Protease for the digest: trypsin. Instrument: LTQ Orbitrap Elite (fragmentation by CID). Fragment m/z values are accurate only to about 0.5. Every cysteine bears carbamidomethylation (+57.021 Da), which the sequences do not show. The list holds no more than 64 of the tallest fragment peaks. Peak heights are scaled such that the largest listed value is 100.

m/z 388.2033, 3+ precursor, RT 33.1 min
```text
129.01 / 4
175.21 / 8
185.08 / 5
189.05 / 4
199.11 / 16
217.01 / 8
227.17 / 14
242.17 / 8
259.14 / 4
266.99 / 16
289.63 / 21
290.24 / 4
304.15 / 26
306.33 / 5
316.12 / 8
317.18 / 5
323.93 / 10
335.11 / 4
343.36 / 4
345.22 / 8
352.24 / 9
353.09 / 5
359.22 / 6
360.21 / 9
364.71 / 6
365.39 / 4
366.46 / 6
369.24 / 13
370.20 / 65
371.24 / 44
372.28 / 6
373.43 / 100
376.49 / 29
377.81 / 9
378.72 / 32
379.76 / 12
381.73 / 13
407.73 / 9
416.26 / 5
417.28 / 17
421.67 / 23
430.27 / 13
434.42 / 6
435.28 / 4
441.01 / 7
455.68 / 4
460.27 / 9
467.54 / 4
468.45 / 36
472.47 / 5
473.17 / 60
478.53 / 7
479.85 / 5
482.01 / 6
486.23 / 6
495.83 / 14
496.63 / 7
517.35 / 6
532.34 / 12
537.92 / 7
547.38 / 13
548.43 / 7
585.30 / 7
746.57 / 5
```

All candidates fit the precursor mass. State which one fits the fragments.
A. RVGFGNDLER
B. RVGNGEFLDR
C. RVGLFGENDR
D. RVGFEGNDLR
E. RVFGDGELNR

Pick A, RVGFGNDLER. Matched ions (b and y): 15 for A, 4 for B, 7 for C, 7 for D and 5 for E.

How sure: 99%
Assigned peaks: 175.21 = y1; 259.14 = b5^2+; 266.99 = y4^2+; 304.15 = y2; 323.93 = y5^2+; 352.24 = y6^2+; 373.43 = b7^2+; 417.28 = y3; 430.27 = b8^2+; 460.27 = b4; 517.35 = b5; 532.34 = y4; 746.57 = b7